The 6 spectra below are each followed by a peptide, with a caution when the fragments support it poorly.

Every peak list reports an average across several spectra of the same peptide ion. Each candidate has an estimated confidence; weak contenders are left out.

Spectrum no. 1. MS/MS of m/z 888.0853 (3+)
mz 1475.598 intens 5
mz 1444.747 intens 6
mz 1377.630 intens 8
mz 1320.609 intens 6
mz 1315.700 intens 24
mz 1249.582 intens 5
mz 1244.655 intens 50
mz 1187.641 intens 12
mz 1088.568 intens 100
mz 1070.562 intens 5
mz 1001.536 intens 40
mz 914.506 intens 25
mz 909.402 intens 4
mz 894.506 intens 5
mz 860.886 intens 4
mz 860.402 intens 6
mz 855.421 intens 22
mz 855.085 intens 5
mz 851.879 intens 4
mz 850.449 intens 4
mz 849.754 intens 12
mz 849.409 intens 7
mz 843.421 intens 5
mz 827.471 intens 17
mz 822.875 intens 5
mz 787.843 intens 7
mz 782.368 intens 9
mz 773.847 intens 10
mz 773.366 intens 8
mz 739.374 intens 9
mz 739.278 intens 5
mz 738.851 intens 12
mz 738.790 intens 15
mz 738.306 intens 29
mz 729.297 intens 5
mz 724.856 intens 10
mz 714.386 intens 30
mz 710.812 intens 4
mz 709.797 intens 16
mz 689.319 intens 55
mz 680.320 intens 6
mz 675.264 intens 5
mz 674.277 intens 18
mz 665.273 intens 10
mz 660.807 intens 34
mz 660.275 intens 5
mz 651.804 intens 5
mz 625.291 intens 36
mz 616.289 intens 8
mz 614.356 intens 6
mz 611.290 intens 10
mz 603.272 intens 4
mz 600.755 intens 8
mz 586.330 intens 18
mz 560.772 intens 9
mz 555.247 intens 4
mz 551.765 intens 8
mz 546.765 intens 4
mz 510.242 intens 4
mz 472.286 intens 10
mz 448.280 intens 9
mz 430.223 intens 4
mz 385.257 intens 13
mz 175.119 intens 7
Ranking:
1. (itraq4)-RFPS(ph)TGSC(cam)TEAGVSSSLQNSPIR 45%
2. (itraq4)-RFPSTGS(ph)C(cam)TEAGVSSSLQNSPIR 40%
3. (itraq4)-RFPST(ph)GSC(cam)TEAGVSSSLQNSPIR 15%
From protein: FERM domain-containing protein 4A (Frmd4a, Q8BIE6)
Ions assigned for the leading candidate:
y10	1088.568
b12-H3PO4 2+	689.319
y12	1244.655
y9	1001.536
b10-H3PO4 2+	625.291
b11-H3PO4 2+	660.807
y6	714.386
b12 2+	738.306
y8	914.506
y13	1315.700
precursor-H3PO4 3+	855.421
y5	586.330
b10 2+	674.277
y7	827.471
b11 2+	709.797
y3	385.257
y11	1187.641
b13-H3PO4 2+	738.851
y4	472.286
b10-H2O 2+	665.273
b14-H3PO4 2+	782.368
b2	448.280
b9-H3PO4 2+	560.772
b9-H2O 2+	600.755
b12-H3PO4	1377.630
y1	175.119
b13 2+	787.843
y14	1444.747
b11-H3PO4	1320.609
b4-H3PO4	614.356
b10-H3PO4	1249.582
y10-H2O	1070.562
b12	1475.598
b12-H2O 2+	729.297
b8-H3PO4 2+	510.242
b7-H3PO4 2+	430.223

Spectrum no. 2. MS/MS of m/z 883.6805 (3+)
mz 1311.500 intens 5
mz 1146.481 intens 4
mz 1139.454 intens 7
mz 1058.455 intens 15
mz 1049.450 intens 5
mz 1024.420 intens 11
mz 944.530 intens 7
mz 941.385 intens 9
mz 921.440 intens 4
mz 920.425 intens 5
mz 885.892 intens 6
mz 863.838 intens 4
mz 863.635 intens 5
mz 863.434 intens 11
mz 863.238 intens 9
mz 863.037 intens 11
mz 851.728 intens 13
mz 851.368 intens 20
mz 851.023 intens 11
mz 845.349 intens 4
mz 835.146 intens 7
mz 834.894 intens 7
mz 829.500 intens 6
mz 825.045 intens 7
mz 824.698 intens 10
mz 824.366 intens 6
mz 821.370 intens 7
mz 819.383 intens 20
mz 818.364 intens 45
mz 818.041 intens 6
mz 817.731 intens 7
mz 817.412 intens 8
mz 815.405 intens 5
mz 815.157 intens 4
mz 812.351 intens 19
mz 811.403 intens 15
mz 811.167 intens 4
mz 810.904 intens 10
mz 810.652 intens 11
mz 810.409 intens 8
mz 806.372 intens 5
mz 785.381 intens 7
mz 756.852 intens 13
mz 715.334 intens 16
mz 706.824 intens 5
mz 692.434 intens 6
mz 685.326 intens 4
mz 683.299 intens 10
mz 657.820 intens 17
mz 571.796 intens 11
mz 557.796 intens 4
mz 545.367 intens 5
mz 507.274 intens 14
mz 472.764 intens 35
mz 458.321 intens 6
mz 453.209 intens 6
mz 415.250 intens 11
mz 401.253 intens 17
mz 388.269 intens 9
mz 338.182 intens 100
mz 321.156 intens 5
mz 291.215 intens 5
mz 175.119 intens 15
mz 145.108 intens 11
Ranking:
1. (itraq4)-QK(itraq4)FHDS(ph)EGDDT(ph)EETEDYR 99%
Elemental formula: C98[13C]6H155N27[15N]2O48P2
Matched intensity: 46%
From protein: Bcl-2-associated transcription factor 1 (Bclaf1, Q8K019)
Ions assigned:
y2	338.182
b5 2+	472.764
precursor-H3PO4 3+ M+1	851.368
b9-H3PO4 2+	657.820
b10-H3PO4 2+	715.334
y1	175.119
b6-H3PO4 2+	507.274
precursor-H3PO4 3+	851.023
y8-H3PO4	1024.420
b4 2+	415.250
b7-H3PO4 2+	571.796
whole tag	145.108
y5	683.299
y7	941.385
y9-H3PO4	1139.454
b3	692.434
y3	453.209
b4	829.500
y2-NH3	321.156
b2	545.367
y11-H3PO4	1311.500

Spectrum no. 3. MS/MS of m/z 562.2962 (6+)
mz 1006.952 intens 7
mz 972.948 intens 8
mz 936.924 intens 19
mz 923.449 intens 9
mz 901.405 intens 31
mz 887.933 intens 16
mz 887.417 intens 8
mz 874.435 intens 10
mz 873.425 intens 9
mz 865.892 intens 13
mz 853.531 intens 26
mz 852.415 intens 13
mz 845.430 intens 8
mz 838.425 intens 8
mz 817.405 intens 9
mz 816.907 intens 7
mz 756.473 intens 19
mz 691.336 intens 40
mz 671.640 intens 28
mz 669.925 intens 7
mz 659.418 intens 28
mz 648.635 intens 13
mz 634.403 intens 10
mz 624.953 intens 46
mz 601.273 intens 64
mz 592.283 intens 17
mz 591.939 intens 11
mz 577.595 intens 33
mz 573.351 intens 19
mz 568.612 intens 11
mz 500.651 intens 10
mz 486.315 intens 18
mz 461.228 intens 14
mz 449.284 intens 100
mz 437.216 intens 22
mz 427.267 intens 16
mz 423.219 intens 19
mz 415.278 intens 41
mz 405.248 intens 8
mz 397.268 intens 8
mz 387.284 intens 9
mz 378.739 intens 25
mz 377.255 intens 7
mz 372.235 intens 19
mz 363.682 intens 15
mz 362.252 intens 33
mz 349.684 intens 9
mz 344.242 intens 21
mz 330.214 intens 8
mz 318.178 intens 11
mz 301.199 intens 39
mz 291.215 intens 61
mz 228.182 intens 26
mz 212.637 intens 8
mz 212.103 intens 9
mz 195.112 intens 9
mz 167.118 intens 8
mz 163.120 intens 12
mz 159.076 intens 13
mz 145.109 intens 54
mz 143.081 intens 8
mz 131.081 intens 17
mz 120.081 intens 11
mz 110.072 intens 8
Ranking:
1. (itraq4)-RAHGC(cam)FPEGRS(ph)PTGAQPAAAK(itraq4)PPPLSAK(itraq4) 90%
Elemental formula: C136[13C]9H235N43[15N]3O42PS
Matched intensity: 52%
From protein: Interferon regulatory factor 2-binding protein 2 (Irf2bp2, E9Q1P8)
Ions assigned:
y3	449.284
y1	291.215
whole tag	145.109
internal-AAK(itraq4)	415.278
b11-H3PO4 2+	691.336
y2	362.252
y5	659.418
y7	853.531
y6 2+	378.739
b6 2+	437.216
y2-H2O	344.242
y6	756.473
internal-AAAK(itraq4)	486.315
internal-TG-CO	131.081
y7 2+	427.267
b5 2+	363.682
internal-TG	159.076
immonium F	120.081
y10 2+	634.403
b6	873.425
internal-PP	195.112
immonium H	110.072
y5 2+	330.214
internal-PPPL	405.248
internal-AA	143.081
internal-PP-CO	167.118
a6	845.430
b17-H2O 2+	1006.952
y11 2+	669.925

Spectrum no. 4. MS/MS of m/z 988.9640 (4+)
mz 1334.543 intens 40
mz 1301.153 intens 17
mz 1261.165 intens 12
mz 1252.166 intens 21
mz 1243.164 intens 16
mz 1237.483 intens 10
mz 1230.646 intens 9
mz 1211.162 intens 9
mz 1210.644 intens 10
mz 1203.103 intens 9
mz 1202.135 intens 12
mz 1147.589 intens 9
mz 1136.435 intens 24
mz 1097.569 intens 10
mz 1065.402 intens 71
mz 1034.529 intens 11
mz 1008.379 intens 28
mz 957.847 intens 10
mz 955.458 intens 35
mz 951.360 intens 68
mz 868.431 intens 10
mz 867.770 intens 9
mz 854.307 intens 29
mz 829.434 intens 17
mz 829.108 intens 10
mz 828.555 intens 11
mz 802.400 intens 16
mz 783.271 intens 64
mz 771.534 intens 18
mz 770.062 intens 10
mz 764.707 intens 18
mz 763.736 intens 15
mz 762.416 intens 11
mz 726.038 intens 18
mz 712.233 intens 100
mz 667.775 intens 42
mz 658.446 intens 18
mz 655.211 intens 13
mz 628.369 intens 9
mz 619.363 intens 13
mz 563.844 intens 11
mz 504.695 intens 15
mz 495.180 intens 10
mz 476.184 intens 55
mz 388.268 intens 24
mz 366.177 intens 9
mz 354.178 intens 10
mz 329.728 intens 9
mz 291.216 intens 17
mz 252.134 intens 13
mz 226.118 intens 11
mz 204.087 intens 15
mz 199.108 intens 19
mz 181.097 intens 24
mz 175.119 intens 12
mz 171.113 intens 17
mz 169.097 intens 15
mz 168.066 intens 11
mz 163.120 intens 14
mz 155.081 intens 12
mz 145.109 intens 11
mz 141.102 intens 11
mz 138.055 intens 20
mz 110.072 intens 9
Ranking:
1. (itraq4)-K(itraq4)LQLGTS(ph)QEGQGQTGSHGELLTPTAGGPAAGC(cam)C(cam)C(cam)R 55%
2. (itraq4)-K(itraq4)LQLGT(ph)SQEGQGQTGSHGELLTPTAGGPAAGC(cam)C(cam)C(cam)R 40%
From protein: Calcium/calmodulin-dependent protein kinase type 1 (Camk1, Q91YS8)
Ions assigned for the leading candidate:
y5	712.233
y10	1065.402
y8	951.360
y6	783.271
y8 2+	476.184
y13 2+	667.775
y13	1334.543
y7	854.307
y9	1008.379
y11	1136.435
internal-TP-H2O	181.097
internal-TP	199.108
b3	658.446
b19 3+	764.707
b4	771.534
b22-H2O 2+	1301.153
internal-LG	171.113
b20 3+	802.400
internal-PA	169.097
y9 2+	504.695
y4	655.211
b22-H3PO4 2+	1261.165
y1	175.119
internal-GP	155.081
whole tag	145.109
internal-PA-CO	141.102
b5	828.555
internal-GPA	226.118
b8-H3PO4 2+	563.844
y3	495.180
b21-H3PO4 2+	1210.644
b19-H3PO4 2+	1097.569
y12	1237.483
b3 2+	329.728
b9-H3PO4 2+	628.369
immonium H	110.072
b21-H3PO4 2+ M+1	1211.162

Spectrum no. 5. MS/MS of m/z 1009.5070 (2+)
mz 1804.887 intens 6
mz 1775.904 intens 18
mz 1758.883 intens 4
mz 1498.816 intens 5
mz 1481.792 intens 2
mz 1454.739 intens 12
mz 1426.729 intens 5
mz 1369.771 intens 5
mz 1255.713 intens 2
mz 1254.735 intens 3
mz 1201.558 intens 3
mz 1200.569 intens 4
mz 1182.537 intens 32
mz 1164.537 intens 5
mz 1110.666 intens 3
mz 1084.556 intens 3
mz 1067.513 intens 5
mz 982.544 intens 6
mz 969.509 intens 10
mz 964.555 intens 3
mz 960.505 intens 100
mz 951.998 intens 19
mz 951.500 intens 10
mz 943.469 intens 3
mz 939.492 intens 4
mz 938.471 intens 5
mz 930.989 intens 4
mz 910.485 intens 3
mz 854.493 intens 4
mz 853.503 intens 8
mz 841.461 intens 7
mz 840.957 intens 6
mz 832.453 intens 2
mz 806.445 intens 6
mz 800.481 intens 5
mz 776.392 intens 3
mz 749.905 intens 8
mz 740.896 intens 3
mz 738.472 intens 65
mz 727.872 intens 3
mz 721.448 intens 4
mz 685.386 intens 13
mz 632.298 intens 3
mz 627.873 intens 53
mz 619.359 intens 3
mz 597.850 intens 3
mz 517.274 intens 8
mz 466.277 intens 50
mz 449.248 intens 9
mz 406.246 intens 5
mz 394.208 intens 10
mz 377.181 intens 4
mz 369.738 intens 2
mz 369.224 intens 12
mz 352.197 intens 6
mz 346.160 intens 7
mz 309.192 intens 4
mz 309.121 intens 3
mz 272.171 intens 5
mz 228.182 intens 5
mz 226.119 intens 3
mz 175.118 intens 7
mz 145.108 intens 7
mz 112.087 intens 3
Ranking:
1. (itraq4)-HS(ph)AEDK(itraq4)EDK(itraq4)PPPR 99%
Elemental formula: C75[13C]9H137N23[15N]3O29P
Matched intensity: 64%
From protein: Protein PRRC2B (Prrc2b, Q7TPM1)
Ions assigned:
precursor-H3PO4 2+	960.505
y5	738.472
y8 2+	627.873
y4	466.277
y9 2+	685.386
b9-H3PO4	1454.739
y3	369.224
y4-NH3	449.248
internal-EDK(itraq4)	517.274
y10 2+	749.905
y6	853.503
whole tag	145.108
y1	175.118
y7	982.544
y3-NH3	352.197
y2	272.171
y9	1369.771
y10	1498.816
y6 M+1	854.493
y5-NH3	721.448
y8	1254.735
y8-NH3 2+	619.359
internal-DK(itraq4)ED	632.298
y10-H2O 2+	740.896
immonium R-NH3	112.087
y10-NH3	1481.792

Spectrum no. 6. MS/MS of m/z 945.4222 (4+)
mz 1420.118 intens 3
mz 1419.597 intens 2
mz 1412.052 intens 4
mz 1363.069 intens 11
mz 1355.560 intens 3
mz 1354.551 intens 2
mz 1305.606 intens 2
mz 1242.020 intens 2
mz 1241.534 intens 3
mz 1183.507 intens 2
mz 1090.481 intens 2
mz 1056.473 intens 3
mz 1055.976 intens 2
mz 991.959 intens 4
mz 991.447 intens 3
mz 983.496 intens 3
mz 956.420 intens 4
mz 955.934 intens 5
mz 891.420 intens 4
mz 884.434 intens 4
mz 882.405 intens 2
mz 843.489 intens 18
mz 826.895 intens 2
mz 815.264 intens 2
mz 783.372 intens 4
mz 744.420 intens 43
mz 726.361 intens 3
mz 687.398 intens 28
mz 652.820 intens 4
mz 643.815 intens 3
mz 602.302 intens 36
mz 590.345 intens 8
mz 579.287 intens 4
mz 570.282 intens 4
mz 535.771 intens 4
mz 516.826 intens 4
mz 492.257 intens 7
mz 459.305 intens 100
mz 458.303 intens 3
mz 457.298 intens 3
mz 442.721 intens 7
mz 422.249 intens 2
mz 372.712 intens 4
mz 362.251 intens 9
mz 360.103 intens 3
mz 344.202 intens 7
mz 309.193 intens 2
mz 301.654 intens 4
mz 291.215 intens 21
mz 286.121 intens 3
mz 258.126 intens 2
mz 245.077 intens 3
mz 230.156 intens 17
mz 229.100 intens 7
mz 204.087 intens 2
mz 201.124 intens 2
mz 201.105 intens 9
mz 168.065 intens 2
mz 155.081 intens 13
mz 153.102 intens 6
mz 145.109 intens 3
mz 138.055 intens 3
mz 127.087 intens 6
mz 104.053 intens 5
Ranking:
1. (itraq4)-GREDPGQVSSFFNSEEAES(ph)GEDEDIVGPMPAK(itraq4) 99%
Elemental formula: C151[13C]6H241N40[15N]2O62PS
Matched intensity: 91%
From protein: GPALPP motifs-containing protein 1 (Gpalpp1, Q69ZC8)
Ions assigned:
y3	459.305
y6	744.420
b4	602.302
y5	687.398
y1	291.215
y7	843.489
y3 2+	230.156
internal-PG	155.081
b24-H3PO4 2+	1363.069
internal-PM-CO	201.105
y2	362.251
y4	590.345
b7 2+	442.721
internal-PM	229.100
b8 2+	492.257
y5 2+	344.202
internal-PG-CO	127.087
immonium M	104.053
b16 2+	955.934
b10 2+	579.287
b7	884.434
b10-H2O 2+	570.282
b16 2+ M+1	956.420
b9 2+	535.771
b4 2+	301.654
b11 2+	652.820
b15 2+	891.420
b17 2+ M+1	991.959
y6 2+	372.712
b24 2+	1412.052
b13 2+	783.372
internal-GPM	286.121
b8	983.496
b11-H2O 2+	643.815
b18 2+ M+1	1056.473
b12 2+	726.361
internal-ED	245.077
internal-DED	360.103
whole tag	145.109
b17 2+	991.447
b25-H3PO4 2+ M+1	1420.118
b14 2+	826.895
b18 2+	1055.976
b25-H3PO4 2+	1419.597
y7 2+	422.249
b19-H3PO4 2+	1090.481
b21-H3PO4 2+	1183.507
b15-H2O 2+	882.405
b23 2+	1354.551

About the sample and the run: Species sampled: Mus musculus. Fragmentation: HCD.